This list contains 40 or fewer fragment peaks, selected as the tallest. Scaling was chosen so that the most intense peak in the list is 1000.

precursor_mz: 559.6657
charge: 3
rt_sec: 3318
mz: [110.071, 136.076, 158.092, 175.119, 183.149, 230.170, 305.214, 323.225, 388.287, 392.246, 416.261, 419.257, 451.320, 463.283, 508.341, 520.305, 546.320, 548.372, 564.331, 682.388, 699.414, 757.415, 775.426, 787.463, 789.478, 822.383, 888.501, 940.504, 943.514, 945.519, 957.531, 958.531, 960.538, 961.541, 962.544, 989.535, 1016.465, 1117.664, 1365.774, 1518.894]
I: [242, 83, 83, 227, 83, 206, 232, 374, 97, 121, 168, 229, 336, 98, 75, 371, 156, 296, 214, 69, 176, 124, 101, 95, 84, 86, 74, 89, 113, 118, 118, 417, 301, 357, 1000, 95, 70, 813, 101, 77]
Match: (tmtpro)-SQPASIPGSPK(tmtpro), firm
Molecular formula: C62[13C]14H127N15[15N]4O22 | Calculated mass: 1675.9754 Da | Bond coverage: 6 of 10 | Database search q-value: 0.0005 | From protein: Pleckstrin homology-like domain family B member 1 (Phldb1, Q6PDH0) | Location: 374-384 | Taxon: Mus musculus | Measured neutral mass: 1675.975 Da | Order not shown by the fragments: P3-S5, P7-S9
Annotated peaks:
305.214 → whole tag
392.246 → b1
451.320 → y1
520.305 → b2
548.372 → y2
757.415 → b5-H2O
775.426 → b5
789.478 → y5

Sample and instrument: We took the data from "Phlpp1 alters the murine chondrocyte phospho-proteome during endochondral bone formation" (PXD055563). The sample originates from Mus musculus. Sample conditions: material: chondrocytes; extract: total protein (unenriched); fraction: 08. Proteins were proteolysed with trypsin. Instrument for these spectra: Orbitrap Fusion Lumos.